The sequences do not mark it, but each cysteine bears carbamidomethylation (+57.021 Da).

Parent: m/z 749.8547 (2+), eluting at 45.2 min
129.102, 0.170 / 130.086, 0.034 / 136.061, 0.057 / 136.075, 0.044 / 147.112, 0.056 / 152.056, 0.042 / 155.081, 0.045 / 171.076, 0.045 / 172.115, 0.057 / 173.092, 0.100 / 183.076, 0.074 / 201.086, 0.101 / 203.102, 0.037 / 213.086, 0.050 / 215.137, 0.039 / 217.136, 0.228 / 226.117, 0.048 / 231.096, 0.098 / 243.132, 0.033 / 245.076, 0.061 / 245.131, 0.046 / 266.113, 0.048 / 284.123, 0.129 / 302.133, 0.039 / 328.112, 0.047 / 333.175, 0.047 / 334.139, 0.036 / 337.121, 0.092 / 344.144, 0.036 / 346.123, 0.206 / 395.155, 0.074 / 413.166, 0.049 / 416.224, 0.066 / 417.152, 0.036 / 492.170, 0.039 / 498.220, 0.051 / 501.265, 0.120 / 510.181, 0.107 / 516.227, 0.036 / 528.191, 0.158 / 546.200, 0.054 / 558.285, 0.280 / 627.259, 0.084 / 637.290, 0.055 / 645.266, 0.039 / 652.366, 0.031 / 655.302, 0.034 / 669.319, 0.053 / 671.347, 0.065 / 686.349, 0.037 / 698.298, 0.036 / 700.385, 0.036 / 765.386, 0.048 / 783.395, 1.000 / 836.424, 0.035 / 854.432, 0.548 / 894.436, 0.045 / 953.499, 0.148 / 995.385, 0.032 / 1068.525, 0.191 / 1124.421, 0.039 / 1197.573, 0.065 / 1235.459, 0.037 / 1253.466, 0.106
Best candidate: EATEDVAPQGPAGEK (prob. 0.99)
Modifications: none
Formula: C62H99N17O26
Monoisotopic mass: 1497.6947 Da
Cleavages seen: 11 of 14
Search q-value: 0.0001
Protein match: Amphiphysin (Amph, O08838)
Precursor neutral mass: 1497.695 Da
Ions assigned: 147.11 = y1; 333.18 = y3; 501.27 = y5; 558.29 = y6; 686.35 = y7; 783.40 = y8; 854.43 = y9; 953.50 = y10; 1068.53 = y11; 1197.57 = y12; 201.09 = b2; 302.13 = b3; 546.20 = b5; 645.27 = b6; 129.10 = y1-18; 130.09 = y1-17; 669.32 = y7-17; 765.39 = y8-18; 836.42 = y9-18; 183.08 = b2-18; 284.12 = b3-18; 413.17 = b4-18; 528.19 = b5-18; 627.26 = b6-18; 698.30 = b7-18; 173.09 = a2; 155.08 = GP internal; 203.10 = TE-28 internal; 213.09 = TE-18 internal; 226.12 = PQ internal; 231.10 = TE internal; 245.08 = ED internal; 328.11 = TED-18 internal; 344.14 = EDV internal; 346.12 = TED internal

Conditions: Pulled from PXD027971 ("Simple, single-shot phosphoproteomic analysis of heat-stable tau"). Organisms in this study: Macaca mulatta and Rattus norvegicus. Proteolytic enzyme: trypsin. MS used: Q Exactive.